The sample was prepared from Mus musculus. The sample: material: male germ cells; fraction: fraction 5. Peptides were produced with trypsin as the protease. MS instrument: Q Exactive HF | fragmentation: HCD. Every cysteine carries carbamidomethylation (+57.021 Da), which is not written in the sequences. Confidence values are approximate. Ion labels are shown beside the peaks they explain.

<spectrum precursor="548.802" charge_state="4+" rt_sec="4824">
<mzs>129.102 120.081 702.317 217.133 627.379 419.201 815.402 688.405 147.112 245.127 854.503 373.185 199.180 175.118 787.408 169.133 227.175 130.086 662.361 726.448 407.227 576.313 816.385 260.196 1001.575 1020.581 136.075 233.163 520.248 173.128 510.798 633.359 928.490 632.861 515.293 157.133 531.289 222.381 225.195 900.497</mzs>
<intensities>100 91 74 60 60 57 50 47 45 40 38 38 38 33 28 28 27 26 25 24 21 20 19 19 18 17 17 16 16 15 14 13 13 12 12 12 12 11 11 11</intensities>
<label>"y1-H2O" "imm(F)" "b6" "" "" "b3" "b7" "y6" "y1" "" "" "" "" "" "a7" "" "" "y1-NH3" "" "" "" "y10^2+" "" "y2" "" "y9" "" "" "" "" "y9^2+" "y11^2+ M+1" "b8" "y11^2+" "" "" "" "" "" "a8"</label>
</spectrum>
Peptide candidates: {"RFDEPGLILMGFKPTVMLK": "99%"}
Modified residues: none
Elemental formula: C102H166N24O25S2
Monoisotopic mass: 2191.1897 Da
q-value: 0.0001